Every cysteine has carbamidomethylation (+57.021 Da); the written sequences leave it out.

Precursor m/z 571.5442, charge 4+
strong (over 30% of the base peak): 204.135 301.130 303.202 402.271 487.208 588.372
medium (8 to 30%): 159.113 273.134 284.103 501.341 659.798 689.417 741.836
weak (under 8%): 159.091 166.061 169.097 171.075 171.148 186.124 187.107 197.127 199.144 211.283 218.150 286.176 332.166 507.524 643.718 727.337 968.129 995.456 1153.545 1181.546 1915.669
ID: YHWVESNPHPAYLTSVVVGK (very likely)
PTMs: none; Chemical formula: C107H155N27O29; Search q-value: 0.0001; Protein: Putative membrane alanyl aminopeptidase (NVIE_018390, A0A060HHL3); Neutral mass: 2282.148 Da
Fragment matches:
- 301.130: b2
- 588.372: y6
- 303.202: y3
- 402.271: y4
- 204.135: y2
- 487.208: b3
- 501.341: y5
- 273.134: a2
- 689.417: y7
- 659.798: b11²⁺
- 169.097: int. PA
- 286.176: y3-NH3
- 187.107: y2-NH3
- 171.148: int. VV-CO
- 186.124: y2-H2O
- 199.144: int. VV
- 159.091: W immonium

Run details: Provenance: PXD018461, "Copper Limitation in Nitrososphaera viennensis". The origin of the sample is Nitrososphaera viennensis EN76. The sample was digested using trypsin. Instrument: Q Exactive Plus. Fragment m/z values are singly charged equivalents where a charge could be assigned, and as recorded otherwise.